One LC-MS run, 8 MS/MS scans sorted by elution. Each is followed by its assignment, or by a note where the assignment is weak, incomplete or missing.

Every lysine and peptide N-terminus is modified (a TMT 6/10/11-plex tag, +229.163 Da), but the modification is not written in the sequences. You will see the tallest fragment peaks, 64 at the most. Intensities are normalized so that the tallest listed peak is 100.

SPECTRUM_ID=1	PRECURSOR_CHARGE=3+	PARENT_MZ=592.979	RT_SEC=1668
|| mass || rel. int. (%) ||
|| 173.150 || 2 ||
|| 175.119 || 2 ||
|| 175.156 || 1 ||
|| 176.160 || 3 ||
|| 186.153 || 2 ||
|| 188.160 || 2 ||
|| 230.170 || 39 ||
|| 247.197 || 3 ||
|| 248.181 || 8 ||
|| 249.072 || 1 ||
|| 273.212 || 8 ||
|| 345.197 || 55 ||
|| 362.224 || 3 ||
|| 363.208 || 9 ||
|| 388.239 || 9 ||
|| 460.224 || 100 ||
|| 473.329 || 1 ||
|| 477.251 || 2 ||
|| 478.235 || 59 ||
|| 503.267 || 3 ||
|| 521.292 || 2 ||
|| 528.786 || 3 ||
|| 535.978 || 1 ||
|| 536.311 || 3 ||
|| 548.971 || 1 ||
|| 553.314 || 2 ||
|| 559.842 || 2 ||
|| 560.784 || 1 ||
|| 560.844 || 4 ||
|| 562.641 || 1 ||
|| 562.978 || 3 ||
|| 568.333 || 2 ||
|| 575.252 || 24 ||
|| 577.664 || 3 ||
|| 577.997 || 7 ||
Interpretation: NAGHM(ox)APHDQPK
Chance of being right: 0.30
Competing matches: none in contention
What each peak is:
230.170	cleaved tag
473.329	y2

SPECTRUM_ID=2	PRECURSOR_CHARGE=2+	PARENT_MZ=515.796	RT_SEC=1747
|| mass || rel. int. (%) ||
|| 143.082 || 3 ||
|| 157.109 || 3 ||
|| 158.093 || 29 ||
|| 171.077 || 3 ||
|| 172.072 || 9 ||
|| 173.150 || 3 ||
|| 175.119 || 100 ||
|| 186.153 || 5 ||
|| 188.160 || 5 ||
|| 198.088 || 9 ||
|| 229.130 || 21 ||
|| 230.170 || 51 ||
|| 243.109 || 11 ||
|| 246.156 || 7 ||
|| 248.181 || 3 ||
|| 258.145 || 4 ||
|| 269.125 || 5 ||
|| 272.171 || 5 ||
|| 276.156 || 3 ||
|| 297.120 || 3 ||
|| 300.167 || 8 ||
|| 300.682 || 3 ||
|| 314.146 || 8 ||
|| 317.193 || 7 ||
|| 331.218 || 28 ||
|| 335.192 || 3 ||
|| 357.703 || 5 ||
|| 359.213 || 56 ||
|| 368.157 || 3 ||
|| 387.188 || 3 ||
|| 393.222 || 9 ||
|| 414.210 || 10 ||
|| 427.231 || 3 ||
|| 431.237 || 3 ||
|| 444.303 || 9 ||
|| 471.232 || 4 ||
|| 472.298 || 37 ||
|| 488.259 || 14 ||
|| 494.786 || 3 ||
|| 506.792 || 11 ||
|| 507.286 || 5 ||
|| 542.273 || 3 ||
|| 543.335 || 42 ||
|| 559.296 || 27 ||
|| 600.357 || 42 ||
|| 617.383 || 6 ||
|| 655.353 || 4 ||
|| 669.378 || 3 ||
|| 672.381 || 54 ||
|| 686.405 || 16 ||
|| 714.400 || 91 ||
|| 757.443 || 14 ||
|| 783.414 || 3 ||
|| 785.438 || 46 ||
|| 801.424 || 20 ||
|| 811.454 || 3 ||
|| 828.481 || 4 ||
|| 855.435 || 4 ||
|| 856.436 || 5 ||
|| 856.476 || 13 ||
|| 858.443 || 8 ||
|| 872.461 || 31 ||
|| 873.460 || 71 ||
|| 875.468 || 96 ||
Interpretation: ELQNAAR
Chance of being right: 0.60
Competing matches: none in contention
What each peak is:
143.082	int(AA)
157.109	y1-H2O
158.093	y1-NH3
175.119	y1
229.130	y2-NH3
230.170	cleaved tag
243.109	int(QN)
246.156	y2
300.167	y3-NH3
314.146	int(QNA)
317.193	y3
331.218	a1
359.213	b1
414.210	y4-NH3
427.231	int(LQNA)
431.237	y4
444.303	a2
472.298	b2
506.792	precursor-H2O²⁺
507.286	precursor-NH3²⁺
542.273	y5-NH3
559.296	y5
600.357	b3
655.353	y6-NH3
672.381	y6
686.405	a4
714.400	b4
757.443	a5
785.438	b5
828.481	a6
856.476	b6

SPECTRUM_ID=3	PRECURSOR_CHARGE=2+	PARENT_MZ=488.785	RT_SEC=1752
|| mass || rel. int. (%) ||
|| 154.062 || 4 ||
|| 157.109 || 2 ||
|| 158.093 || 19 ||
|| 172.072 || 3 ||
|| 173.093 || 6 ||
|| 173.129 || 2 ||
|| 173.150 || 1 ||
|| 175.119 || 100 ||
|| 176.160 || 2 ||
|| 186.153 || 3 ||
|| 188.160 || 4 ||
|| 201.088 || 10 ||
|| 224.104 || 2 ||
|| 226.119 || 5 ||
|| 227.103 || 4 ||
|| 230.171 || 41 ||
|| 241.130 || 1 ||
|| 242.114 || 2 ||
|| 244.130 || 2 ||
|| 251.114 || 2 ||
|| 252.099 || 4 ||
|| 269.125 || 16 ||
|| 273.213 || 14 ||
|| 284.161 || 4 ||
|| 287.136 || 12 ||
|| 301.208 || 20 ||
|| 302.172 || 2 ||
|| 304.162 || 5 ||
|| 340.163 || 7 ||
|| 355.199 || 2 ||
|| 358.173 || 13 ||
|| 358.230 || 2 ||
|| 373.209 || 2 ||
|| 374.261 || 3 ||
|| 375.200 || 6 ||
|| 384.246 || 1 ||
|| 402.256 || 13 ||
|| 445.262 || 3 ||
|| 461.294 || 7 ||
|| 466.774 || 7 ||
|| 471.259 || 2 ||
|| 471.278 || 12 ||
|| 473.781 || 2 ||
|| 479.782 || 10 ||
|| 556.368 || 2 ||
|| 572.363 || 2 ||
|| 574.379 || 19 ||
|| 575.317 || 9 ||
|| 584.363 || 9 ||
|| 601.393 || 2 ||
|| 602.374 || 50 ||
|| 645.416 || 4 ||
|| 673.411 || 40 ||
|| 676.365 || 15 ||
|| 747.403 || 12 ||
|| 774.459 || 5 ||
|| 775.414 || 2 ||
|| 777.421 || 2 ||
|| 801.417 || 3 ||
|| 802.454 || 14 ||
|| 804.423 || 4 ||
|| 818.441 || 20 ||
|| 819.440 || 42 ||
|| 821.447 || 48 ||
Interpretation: ATSIAER
Chance of being right: 0.60
Competing matches: none in contention
What each peak is:
157.109	y1-H2O
158.093	y1-NH3
173.093	int(AE-CO)
175.119	y1
201.088	int(AE)
230.171	cleaved tag
273.213	a1
284.161	int(TSI-H2O)
287.136	y2-NH3
301.208	b1
302.172	int(TSI)
304.162	y2
358.173	y3-NH3
373.209	int(TSIA)
374.261	a2
375.200	y3
384.246	b2-H2O
402.256	b2
461.294	a3
471.259	y4-NH3
471.278	b3-H2O
479.782	precursor-H2O²⁺
574.379	a4
575.317	y5
584.363	b4-H2O
602.374	b4
645.416	a5
673.411	b5
676.365	y6
774.459	a6
802.454	b6

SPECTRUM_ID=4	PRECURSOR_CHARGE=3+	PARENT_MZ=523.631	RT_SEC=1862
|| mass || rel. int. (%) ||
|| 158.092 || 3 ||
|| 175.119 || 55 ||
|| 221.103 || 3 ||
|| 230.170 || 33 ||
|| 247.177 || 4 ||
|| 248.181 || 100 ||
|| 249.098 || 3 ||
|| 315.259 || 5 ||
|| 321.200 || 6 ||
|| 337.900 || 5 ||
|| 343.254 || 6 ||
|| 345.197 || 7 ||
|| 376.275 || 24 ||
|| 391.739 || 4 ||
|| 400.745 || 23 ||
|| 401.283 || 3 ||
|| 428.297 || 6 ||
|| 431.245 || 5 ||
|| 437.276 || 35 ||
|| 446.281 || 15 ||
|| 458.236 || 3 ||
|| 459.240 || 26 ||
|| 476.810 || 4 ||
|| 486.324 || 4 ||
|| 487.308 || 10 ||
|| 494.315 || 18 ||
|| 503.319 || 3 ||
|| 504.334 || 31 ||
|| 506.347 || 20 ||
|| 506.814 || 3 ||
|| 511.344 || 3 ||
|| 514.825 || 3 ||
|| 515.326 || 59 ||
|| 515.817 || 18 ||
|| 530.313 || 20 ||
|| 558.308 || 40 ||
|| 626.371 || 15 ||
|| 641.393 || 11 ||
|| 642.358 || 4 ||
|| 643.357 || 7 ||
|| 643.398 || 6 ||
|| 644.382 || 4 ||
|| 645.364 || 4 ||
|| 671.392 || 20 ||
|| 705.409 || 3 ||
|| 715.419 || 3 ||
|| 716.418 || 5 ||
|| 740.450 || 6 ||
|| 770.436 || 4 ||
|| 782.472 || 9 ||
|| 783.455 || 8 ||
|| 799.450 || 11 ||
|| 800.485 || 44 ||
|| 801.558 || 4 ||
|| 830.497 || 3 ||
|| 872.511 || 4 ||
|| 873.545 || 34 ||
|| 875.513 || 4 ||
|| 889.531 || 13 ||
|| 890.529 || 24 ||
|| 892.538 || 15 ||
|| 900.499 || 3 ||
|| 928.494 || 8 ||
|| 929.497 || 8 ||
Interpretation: DNVLQEHQK
Chance of being right: 0.99
Competing matches: none in contention
Calculated monoisotopic mass: 1567.8724 Da | Protein: Discs large 5, isoform A (Dlg5, Q9VKG8)
What each peak is:
230.170	cleaved tag
321.200	y3²⁺
345.197	b1
376.275	y1
431.245	a2
459.240	b2
486.324	y2-H2O
487.308	y2-NH3
504.334	y2
530.313	a3
558.308	b3
641.393	y3
643.398	a4
671.392	b4
770.436	y4
799.450	b5
900.499	a6
928.494	b6
929.497	b6 iso1

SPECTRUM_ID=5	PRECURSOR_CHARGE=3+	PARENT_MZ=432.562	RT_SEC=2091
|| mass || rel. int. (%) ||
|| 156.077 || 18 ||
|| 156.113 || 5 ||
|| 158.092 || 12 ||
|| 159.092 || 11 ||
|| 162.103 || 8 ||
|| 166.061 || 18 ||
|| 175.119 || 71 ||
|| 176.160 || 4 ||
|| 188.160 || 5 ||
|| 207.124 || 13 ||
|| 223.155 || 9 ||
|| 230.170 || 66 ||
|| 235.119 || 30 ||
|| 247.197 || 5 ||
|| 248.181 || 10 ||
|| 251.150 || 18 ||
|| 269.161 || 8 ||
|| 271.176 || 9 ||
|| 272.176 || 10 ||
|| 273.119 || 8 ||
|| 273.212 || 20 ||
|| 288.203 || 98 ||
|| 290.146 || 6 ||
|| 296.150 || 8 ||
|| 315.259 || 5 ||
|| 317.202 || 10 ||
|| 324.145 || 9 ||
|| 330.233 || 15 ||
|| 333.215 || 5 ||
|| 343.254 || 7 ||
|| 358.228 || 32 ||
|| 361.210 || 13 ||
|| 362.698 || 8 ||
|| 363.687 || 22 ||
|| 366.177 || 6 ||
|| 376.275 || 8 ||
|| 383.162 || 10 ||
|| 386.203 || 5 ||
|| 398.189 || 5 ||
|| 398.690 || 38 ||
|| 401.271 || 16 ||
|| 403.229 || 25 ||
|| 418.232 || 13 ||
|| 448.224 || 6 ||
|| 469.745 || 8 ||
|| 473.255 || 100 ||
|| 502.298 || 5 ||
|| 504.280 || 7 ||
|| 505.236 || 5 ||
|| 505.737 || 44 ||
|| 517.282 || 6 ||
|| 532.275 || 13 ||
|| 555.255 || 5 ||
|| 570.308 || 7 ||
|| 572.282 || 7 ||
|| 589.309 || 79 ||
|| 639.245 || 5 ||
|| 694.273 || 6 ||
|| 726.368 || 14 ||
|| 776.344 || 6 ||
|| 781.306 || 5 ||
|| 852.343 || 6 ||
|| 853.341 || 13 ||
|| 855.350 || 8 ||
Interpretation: QDPHWLDR
Chance of being right: 0.98
Competing matches: none in contention
Calculated monoisotopic mass: 1294.6621 Da
What each peak is:
158.092	y1-NH3
159.092	Imm-W
175.119	y1
230.170	cleaved tag
273.119	y2-NH3
290.146	y2
330.233	a1
358.228	b1
363.687	y5²⁺
386.203	y3-NH3
403.229	y3
473.255	b2
570.308	b3
572.282	y4-NH3
589.309	y4
726.368	y5

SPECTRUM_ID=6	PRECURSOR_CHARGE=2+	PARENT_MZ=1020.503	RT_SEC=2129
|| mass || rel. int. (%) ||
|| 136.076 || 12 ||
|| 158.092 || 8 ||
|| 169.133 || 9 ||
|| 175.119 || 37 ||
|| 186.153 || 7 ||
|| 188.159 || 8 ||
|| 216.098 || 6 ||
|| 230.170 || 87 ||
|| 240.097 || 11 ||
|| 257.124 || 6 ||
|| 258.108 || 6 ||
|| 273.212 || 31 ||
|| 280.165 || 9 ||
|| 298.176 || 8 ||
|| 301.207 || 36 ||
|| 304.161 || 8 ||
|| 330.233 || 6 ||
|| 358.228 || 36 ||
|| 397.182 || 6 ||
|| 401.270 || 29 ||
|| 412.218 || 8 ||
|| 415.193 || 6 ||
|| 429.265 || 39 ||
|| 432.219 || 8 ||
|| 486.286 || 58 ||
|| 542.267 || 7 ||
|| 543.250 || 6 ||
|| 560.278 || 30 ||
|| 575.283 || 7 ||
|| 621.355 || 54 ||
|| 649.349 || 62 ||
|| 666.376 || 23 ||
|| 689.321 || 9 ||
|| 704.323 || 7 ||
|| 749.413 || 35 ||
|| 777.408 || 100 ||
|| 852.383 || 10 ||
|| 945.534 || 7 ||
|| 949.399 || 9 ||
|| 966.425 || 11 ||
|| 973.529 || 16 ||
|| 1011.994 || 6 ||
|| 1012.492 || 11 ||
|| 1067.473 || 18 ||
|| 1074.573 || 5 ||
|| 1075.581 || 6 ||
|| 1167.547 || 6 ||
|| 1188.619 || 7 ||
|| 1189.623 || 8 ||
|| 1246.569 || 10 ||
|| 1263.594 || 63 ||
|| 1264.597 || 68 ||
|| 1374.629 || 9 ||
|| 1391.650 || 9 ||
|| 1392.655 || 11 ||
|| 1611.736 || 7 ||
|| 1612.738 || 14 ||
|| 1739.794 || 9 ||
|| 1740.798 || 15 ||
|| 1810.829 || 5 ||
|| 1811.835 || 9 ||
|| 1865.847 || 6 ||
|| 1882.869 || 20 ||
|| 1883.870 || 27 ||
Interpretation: AGAGYQPVTNYEQQER
Chance of being right: 0.99
Competing matches: none in contention
Calculated monoisotopic mass: 2038.9911 Da | Protein: Synapsin (Syn, Q24546)
What each peak is:
136.076	Imm-Y
158.092	y1-NH3
175.119	y1
216.098	int(TN)
230.170	cleaved tag
240.097	int(EQ-H2O)
257.124	int(QQ)
258.108	int(EQ)
273.212	a1
280.165	int(PVT-H2O)
298.176	int(PVT)
301.207	b1
304.161	y2
330.233	a2
358.228	b2
401.270	a3
412.218	int(PVTN)
415.193	y3-NH3
429.265	b3
432.219	y3
486.286	b4
542.267	y4-H2O
543.250	y4-NH3
560.278	y4
575.283	int(PVTNY)
621.355	a5
649.349	b5
689.321	y5
704.323	int(PVTNYE)
749.413	a6
777.408	b6
852.383	y6
945.534	a8
949.399	y7-NH3
966.425	y7
973.529	b8
1011.994	precursor-NH3²⁺
1012.492	precursor-NH3²⁺ iso1
1067.473	y8
1074.573	b9
1075.581	b9 iso1
1188.619	b10
1189.623	b10 iso1
1246.569	y10-NH3
1263.594	y10
1264.597	y10 iso1
1374.629	y11-NH3
1391.650	y11
1392.655	y11 iso1
1611.736	y13
1739.794	y15
1740.798	y15 iso1

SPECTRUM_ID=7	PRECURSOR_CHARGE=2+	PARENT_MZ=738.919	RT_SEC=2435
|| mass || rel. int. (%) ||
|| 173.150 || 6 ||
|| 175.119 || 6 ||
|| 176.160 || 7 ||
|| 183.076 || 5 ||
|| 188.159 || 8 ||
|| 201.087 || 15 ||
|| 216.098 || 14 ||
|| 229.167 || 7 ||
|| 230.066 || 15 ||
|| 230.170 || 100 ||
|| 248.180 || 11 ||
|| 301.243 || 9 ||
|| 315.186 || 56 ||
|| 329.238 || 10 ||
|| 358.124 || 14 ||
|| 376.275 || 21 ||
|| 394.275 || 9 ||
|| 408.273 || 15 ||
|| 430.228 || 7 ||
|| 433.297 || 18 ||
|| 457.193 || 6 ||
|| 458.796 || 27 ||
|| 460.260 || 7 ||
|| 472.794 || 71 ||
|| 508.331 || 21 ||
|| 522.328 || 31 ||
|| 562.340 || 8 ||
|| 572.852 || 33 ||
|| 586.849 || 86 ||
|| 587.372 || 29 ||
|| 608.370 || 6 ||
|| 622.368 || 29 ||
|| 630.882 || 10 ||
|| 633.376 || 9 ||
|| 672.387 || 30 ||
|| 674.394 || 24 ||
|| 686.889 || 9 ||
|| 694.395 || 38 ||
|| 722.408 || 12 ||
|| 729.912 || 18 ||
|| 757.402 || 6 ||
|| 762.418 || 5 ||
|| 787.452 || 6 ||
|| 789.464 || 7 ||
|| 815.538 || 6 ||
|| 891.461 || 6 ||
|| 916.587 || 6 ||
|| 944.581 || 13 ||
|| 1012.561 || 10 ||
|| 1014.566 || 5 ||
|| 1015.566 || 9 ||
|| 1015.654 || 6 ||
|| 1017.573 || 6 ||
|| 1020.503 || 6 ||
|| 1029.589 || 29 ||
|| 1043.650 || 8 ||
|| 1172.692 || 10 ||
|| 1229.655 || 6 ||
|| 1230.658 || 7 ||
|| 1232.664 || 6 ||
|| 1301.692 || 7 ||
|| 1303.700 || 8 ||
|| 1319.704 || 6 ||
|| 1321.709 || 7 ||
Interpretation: ETLTESPGGK
Chance of being right: 0.65
Competing matches: none in contention
What each peak is:
230.170	cleaved tag
376.275	y1
433.297	y2
460.260	b2
587.372	y4
674.394	b4
729.912	precursor-H2O²⁺
1017.573	y8

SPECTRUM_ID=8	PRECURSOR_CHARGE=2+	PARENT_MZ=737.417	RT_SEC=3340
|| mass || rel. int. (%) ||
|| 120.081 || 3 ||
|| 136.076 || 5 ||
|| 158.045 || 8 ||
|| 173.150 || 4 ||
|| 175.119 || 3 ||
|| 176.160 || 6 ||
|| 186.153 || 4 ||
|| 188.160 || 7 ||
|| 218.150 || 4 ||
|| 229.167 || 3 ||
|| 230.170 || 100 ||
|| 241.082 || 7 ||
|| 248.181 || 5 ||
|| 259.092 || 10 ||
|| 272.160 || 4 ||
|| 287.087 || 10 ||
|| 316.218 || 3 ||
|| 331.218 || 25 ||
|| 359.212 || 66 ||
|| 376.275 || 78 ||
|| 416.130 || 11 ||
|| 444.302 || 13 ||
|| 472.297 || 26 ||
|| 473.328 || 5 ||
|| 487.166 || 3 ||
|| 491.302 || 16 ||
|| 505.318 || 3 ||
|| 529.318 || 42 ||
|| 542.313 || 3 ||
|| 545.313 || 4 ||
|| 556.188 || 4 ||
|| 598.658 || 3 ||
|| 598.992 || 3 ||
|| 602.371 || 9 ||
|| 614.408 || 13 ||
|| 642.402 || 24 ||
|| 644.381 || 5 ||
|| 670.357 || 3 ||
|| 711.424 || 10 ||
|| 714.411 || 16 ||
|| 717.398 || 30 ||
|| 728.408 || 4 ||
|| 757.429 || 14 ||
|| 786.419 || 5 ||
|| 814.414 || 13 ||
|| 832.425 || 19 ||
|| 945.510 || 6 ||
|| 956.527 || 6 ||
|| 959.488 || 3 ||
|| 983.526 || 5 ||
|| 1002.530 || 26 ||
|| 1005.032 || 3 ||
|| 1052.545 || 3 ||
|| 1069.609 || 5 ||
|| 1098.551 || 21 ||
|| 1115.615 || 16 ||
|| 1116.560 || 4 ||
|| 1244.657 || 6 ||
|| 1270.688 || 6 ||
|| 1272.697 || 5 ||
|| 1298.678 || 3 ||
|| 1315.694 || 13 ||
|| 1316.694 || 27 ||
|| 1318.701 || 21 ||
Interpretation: EVAIDPEDK
Chance of being right: 0.75
Competing matches: none in contention
What each peak is:
230.170	cleaved tag
331.218	a1
359.212	b1
376.275	y1
491.302	y2
529.318	b3
614.408	a4
642.402	b4
717.398	y4
728.408	precursor-H2O²⁺
757.429	b5
814.414	y5-H2O
832.425	y5
945.510	y6
983.526	b7
1098.551	b8
1115.615	y8

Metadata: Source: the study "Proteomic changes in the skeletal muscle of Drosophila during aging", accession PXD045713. The sample analysed here came from Drosophila melanogaster. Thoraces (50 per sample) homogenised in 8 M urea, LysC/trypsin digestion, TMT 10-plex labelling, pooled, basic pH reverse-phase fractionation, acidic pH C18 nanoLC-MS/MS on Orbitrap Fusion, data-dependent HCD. Sample details: run type: fraction series; strain: w1118; material: thorax (skeletal muscle), male; mixed conditions: age 1 week and 8 weeks; fraction: 7. Proteolysis: trypsin. MS/MS on Orbitrap Fusion, fragmentation by HCD.